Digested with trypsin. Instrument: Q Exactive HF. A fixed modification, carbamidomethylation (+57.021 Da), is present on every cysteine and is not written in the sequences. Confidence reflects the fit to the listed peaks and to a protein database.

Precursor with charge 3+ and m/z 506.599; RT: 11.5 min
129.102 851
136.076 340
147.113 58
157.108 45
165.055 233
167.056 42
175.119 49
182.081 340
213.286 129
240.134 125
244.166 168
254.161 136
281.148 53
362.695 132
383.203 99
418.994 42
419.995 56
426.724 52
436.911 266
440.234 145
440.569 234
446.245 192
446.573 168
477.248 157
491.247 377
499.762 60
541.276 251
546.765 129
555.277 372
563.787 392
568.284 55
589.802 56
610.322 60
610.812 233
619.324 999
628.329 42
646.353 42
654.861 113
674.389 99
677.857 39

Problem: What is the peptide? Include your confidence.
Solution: RPEGQRQEQKVY
Match confidence: 99%
Not ruled out: none

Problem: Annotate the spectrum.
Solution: b10++ at 619.324, b8++ at 491.247, b9++ at 555.277, imm Y at 136.076, y1 at 182.081, b10-NH3++ at 610.812, b2 at 254.161, b6++ at 362.695, b9-NH3++ at 546.765, b3 at 383.203, b10-H2O++ at 610.322, b5 at 568.284, y2 at 281.148, b7++ at 426.724

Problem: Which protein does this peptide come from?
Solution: Small ribosomal subunit protein uS5 (DPMN_029944, A0A9D4RFR0), residues 388 to 399; it is shared, with other genes numbering 1.

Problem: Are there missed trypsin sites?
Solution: Yes: after R6 and K10 (2 in all).

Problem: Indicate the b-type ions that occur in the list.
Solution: b2, b3, b5, b6, b7, b8, b9 and b10.

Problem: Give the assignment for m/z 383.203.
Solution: Peak m/z 383.203 -> b3: the first 3 residues (RPE), charge 1+.